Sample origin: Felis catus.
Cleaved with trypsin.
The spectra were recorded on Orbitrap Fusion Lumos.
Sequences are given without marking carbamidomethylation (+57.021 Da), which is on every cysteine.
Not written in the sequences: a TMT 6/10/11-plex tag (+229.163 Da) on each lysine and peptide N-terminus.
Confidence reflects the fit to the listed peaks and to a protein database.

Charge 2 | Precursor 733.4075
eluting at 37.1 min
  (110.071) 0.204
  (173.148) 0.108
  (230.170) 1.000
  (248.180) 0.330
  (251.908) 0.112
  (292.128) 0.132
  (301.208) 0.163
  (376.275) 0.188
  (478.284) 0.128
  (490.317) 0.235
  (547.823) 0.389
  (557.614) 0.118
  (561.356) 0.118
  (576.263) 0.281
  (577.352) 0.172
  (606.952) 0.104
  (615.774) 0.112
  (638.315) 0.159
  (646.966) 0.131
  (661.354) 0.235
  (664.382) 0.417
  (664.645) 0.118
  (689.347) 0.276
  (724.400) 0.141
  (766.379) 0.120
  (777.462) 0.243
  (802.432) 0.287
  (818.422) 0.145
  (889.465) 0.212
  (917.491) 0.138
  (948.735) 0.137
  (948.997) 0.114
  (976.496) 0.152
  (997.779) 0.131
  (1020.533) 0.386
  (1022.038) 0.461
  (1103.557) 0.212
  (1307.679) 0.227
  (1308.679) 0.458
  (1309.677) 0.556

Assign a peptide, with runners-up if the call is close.
1. GECIISSNK (prob. 99%)

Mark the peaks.
y1 376.275, y2 490.317, y3 577.352, y4 664.382, y5 777.462, b3 576.263, b4 689.347, b5 802.432, b6 889.465, b7 976.496, a4 661.354, p-H2O 2+ 724.400, whole tag 230.170